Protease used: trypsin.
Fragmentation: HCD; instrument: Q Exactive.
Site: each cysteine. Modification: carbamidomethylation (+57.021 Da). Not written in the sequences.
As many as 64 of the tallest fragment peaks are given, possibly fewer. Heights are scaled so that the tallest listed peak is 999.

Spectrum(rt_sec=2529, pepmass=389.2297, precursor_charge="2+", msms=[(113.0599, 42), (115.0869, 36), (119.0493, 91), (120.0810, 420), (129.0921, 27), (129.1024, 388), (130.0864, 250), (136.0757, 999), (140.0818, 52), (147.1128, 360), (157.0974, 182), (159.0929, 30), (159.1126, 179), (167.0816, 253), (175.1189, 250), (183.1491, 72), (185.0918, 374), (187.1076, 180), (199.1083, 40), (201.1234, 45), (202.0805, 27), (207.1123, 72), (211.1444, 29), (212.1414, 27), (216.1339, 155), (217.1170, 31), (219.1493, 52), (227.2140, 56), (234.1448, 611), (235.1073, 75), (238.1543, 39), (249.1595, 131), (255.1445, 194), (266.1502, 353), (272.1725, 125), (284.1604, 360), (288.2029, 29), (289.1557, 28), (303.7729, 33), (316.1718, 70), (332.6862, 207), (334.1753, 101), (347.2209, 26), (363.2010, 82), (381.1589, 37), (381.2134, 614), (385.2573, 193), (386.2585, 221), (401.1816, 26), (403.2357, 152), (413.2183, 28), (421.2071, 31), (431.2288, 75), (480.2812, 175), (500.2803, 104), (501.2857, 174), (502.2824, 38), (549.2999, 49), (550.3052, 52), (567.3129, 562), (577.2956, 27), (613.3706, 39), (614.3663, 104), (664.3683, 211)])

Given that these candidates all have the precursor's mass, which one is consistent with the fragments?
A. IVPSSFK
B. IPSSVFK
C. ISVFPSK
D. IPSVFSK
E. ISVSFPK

D, which is IPSVFSK.

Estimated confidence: 99%
Assigned peaks: 381.2134 -> y3, 234.1448 -> y2, 567.3129 -> y5, 120.0810 -> immonium F, 129.1024 -> y1-H2O, 185.0918 -> int PS, 147.1128 -> y1, 284.1604 -> y5++, 167.0816 -> int PS-H2O, 130.0864 -> y1-NH3, 664.3683 -> y6, 332.6862 -> y6++, 157.0974 -> int PS-CO, 187.1076 -> int SV, 159.1126 -> int SV-CO, 480.2812 -> y4, 216.1339 -> y2-H2O, 334.1753 -> int SVF, 363.2010 -> y3-H2O, 431.2288 -> int PSVF, 235.1073 -> int FS, 207.1123 -> int FS-CO, 183.1491 -> a2, 549.2999 -> y5-H2O, 421.2071 -> int SVFS, 217.1170 -> y2-NH3, 211.1444 -> b2